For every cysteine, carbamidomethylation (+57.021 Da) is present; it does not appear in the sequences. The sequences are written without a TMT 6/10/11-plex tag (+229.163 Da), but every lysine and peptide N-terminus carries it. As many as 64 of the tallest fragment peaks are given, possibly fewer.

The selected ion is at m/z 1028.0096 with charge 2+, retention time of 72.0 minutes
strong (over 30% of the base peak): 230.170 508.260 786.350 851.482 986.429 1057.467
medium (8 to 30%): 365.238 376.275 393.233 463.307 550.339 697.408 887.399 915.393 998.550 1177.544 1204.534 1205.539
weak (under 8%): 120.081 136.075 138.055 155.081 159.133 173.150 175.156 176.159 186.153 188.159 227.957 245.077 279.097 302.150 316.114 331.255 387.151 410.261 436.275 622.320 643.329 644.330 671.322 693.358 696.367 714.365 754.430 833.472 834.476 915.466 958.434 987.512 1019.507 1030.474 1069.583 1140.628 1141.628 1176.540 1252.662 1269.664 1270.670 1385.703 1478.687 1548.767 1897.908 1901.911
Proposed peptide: YDYDEAAFPGFSSK 99%
Theoretical neutral mass: 2054.0039 Da | Error: +0.4 ppm | Intensity explained: 84% | Backbone bonds with an ion: 13 of 13 | Observed mass: 2054.005 Da | Residues the ladder does not order: none
Explained peaks:
230.17: intact tag
851.48: y6
508.26: b2
786.35: b4
986.43: b6
1057.47: b7
915.39: b5
376.28: y1
463.31: y2
550.34: y3
1205.54: b8 isotope
393.23: b1
998.55: y7
1204.53: b8
365.24: a1
887.40: a5
697.41: y4
1177.54: a8 isotope
120.08: imm F
958.43: a6
1176.54: a8
1069.58: y8
671.32: b3
754.43: y5
302.15: FPG internal
316.11: DEA internal
1269.66: y10
1140.63: y9
643.33: a3
155.08: PG internal
833.47: y6-H2O
136.08: imm Y
279.10: DY internal
387.15: DEAA internal
245.08: DE internal

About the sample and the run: The biological source of the sample is Drosophila melanogaster. Conditions of this sample: material: embryos; time: 18-24 h after egg laying; extract: anti-HA immunoprecipitation; mixed conditions: BRWD3-HA IP and Oregon-R control IP, 3 replicates each. The digestion used trypsin. Precursors were fragmented using HCD; instrument: Orbitrap Fusion.